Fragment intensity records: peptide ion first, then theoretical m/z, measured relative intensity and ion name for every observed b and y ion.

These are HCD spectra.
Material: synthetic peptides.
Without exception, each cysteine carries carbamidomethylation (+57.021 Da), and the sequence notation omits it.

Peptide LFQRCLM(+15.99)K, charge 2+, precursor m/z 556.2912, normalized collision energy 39
{147.113, 829} (y1),{261.160, 415} (b2),
{294.148, 537} (y2),{353.179, 159} (b5^2+),
{389.218, 61} (b3),{409.721, 85} (b6^2+),
{426.215, 122} (y6^2+),{499.749, 549} (y7^2+),
{545.319, 378} (b4),{705.350, 1000} (b5),
{723.364, 268} (y5),{818.434, 878} (b6),
{851.423, 634} (y6),{965.470, 183} (b7),
{998.491, 244} (y7)

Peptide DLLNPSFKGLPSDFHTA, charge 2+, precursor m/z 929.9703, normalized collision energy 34
{191.103, 60} (y2),{229.118, 1000} (b2),
{328.162, 370} (y3),{342.202, 480} (b3),
{456.245, 170} (b4),{475.230, 150} (y4),
{536.775, 20} (y10^2+),{543.303, 30} (b10^2+),
{553.298, 30} (b5),{590.257, 40} (y5),
{640.330, 40} (b6),{653.825, 40} (y12^2+),
{677.289, 30} (y6),{702.351, 230} (y13^2+),
{759.373, 70} (y14^2+),{774.342, 570} (y7),
{787.398, 30} (b7),{815.915, 30} (y15^2+),
{834.923, 60} (b15^2+),{885.446, 70} (b16^2+),
{887.426, 50} (y8),{944.447, 180} (y9),
{972.515, 60} (b9),{1072.542, 100} (y10),
{1085.599, 150} (b10),{1219.611, 60} (y11),
{1306.643, 50} (y12),{1384.711, 70} (b13),
{1403.695, 170} (y13)

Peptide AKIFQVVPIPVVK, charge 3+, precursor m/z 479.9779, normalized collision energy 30
{147.113, 20} (y1),{200.139, 30} (b2),
{221.655, 20} (y4^2+),{246.181, 110} (y2),
{294.679, 80} (b5^2+),{313.223, 20} (b3),
{326.723, 100} (y6^2+),{344.213, 30} (b6^2+),
{442.302, 800} (y4),{460.292, 30} (b4),
{555.386, 40} (y5),{588.350, 210} (b5),
{652.439, 1000} (y6),{687.419, 590} (b6),
{751.508, 40} (y7),{786.487, 40} (b7)

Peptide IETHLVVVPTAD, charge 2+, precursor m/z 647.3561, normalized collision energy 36
{134.045, 170} (y1),{205.082, 300} (y2),
{243.134, 40} (b2),{306.130, 160} (y3),
{396.734, 40} (b7^2+),{403.182, 670} (y4),
{481.241, 490} (b4),{502.251, 40} (y5),
{594.325, 830} (b5),{693.393, 1000} (b6),
{792.461, 930} (b7),{891.530, 440} (b8)

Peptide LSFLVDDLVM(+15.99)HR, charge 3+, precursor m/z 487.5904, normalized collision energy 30
{175.119, 200} (y1),{201.123, 590} (b2),
{230.110, 10} (y3^2+),{279.644, 40} (y4^2+),
{312.178, 240} (y2),{336.187, 110} (y5^2+),
{348.192, 570} (b3),{393.700, 200} (y6^2+),
{451.213, 370} (y7^2+),{459.213, 450} (y3),
{461.276, 30} (b4),{500.748, 1000} (y8^2+),
{557.290, 800} (y9^2+),{558.282, 530} (y4),
{630.824, 520} (y10^2+),{671.366, 240} (y5),
{674.340, 490} (y11^2+),{786.393, 280} (y6),
{790.398, 30} (b7),{901.420, 800} (y7),
{1000.488, 530} (y8),{1113.572, 90} (y9)

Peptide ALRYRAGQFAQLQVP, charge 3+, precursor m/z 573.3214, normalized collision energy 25
{116.071, 410} (y1),{215.139, 100} (y2),
{532.293, 10} (b9^2+),{567.812, 60} (b10^2+),
{631.841, 420} (b11^2+),{688.383, 270} (b12^2+),
{752.413, 1000} (b13^2+),{788.453, 240} (b7),
{801.947, 860} (b14^2+),{802.446, 670} (y7)

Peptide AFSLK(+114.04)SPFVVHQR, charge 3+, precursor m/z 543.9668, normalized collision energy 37
{175.119, 230} (y1),{219.113, 240} (b2),
{220.622, 130} (y3^2+),{270.156, 50} (y4^2+),
{303.178, 200} (y2),{306.145, 100} (b3),
{319.690, 40} (y5^2+),{331.187, 20} (b5^2+),
{393.224, 40} (y6^2+),{440.236, 590} (y3),
{441.751, 220} (y7^2+),{485.267, 140} (y8^2+),
{539.305, 640} (y4),{546.298, 20} (b9^2+),
{606.336, 40} (y9^2+),{638.373, 430} (y5),
{748.399, 20} (b6),{785.442, 200} (y6),
{882.494, 1000} (y7),{969.526, 650} (y8),
{1211.664, 70} (y9)

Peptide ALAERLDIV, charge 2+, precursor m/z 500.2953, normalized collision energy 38
{118.086, 170} (y1),{185.128, 250} (b2),
{231.170, 40} (y2),{256.166, 20} (b3),
{385.214, 50} (b7^2+),{541.309, 80} (b5),
{615.382, 80} (y5),{654.393, 20} (b6),
{744.425, 150} (y6),{769.420, 940} (b7),
{815.462, 1000} (y7),{882.504, 50} (b8),
{928.546, 60} (y8)

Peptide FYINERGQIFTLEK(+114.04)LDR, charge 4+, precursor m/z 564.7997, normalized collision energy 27
{175.119, 120} (y1),{290.146, 150} (y2),
{311.139, 360} (b2),{323.188, 70} (y4^2+),
{379.208, 30} (y8^3+),{387.709, 60} (y5^2+),
{403.230, 280} (y3),{424.223, 40} (b3),
{444.251, 170} (y6^2+),{494.775, 120} (y7^2+),
{504.749, 80} (b8^2+),{561.291, 130} (b9^2+),
{568.309, 90} (y8^2+),{611.659, 340} (y14^3+),
{634.825, 40} (b10^2+),{645.368, 420} (y4),
{649.353, 1000} (y15^3+),{685.349, 110} (b11^2+),
{703.708, 260} (y16^3+),{717.391, 60} (y11^2+),
{774.410, 550} (y5),{887.495, 300} (y6),
{916.984, 170} (y14^2+),{988.542, 320} (y7),
{1008.490, 80} (b8),{1121.574, 70} (b9),
{1135.611, 80} (y8)

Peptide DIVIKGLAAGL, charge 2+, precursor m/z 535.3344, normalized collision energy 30
{132.102, 550} (y1),{189.123, 930} (y2),
{229.118, 1000} (b2),{260.160, 160} (y3),
{328.187, 590} (b3),{331.198, 70} (y4),
{405.758, 10} (b8^2+),{421.279, 40} (y9^2+),
{441.276, 500} (b9^2+),{444.282, 20} (y5),
{501.303, 70} (y6),{569.366, 20} (b5),
{626.387, 80} (b6),{629.398, 420} (y7),
{739.471, 100} (b7),{742.482, 660} (y8),
{810.508, 150} (b8),{841.551, 890} (y9),
{881.545, 90} (b9),{938.567, 100} (b10)